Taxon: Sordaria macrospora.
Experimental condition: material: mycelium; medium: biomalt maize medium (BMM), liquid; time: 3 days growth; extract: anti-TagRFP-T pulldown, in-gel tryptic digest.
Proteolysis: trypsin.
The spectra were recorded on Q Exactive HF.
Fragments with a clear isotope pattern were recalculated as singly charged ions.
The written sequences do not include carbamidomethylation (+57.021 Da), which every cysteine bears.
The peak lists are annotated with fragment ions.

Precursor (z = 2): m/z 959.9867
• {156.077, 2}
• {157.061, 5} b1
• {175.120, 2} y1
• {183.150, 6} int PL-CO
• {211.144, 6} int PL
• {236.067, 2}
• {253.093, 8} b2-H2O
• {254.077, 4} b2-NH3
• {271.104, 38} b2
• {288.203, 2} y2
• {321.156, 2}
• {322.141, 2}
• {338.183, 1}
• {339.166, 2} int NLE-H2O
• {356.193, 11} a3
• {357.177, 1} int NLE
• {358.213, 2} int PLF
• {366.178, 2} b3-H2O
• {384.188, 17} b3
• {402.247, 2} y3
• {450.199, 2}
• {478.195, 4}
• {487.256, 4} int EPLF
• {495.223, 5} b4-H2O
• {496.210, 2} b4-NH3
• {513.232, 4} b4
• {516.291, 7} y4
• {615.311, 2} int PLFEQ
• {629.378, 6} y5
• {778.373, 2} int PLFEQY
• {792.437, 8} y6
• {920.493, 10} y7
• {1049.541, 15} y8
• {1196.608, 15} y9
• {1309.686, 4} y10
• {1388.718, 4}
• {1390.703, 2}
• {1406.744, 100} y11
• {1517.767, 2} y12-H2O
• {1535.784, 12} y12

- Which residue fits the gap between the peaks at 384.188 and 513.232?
  The peaks are 129.044 apart, matching glutamate (E) with residue mass 129.043.

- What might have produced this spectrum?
  (+27.99)-QNLEPLFEQYINNLR
Confidence: fairly confident

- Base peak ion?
  The peak at m/z 1406.744 is y11: the last 11 residues (PLFEQYINNLR), charge 1+.

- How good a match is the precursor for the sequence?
  That is an error of +0.2 ppm, since the calculated m/z is 959.9865.

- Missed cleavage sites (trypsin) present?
  None were missed.

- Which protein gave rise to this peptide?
  Keratin, type II cytoskeletal 5 (KRT5, P13647, Homo sapiens), residues 213 to 227 (shared; other genes: 2).